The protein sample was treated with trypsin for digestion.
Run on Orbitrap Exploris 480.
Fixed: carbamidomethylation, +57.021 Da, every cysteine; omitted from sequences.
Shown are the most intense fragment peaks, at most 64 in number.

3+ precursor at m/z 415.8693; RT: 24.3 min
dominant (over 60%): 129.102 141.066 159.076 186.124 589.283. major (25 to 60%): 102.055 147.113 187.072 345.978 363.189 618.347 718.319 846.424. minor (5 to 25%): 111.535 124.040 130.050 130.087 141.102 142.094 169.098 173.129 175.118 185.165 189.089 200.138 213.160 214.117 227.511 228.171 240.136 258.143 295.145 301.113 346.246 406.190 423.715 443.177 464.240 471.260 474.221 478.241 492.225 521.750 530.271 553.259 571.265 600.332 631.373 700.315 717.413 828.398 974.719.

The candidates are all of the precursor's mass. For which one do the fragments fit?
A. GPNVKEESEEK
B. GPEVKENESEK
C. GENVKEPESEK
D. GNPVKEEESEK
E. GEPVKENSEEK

Result: C, GENVKEPESEK. Matching b and y ions: 2 for A, 3 for B, 11 for C, 3 for D and 4 for E.

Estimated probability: 0.99
Labelled peaks: {"102.055": "immonium E", "129.102": "y1-H2O", "130.087": "y1-NH3", "147.113": "y1", "159.076": "a2", "187.072": "b2", "228.171": "internal VK", "258.143": "y2-H2O", "295.145": "y5 2+", "301.113": "b3", "363.189": "y3", "423.715": "y7 2+", "443.177": "internal EPES", "464.240": "y8-H2O 2+", "471.260": "internal ENVK", "474.221": "y4-H2O", "492.225": "y4", "521.750": "y9-NH3 2+", "530.271": "y9 2+", "571.265": "y5-H2O", "589.283": "y5", "700.315": "y6-H2O", "718.319": "y6", "846.424": "y7"}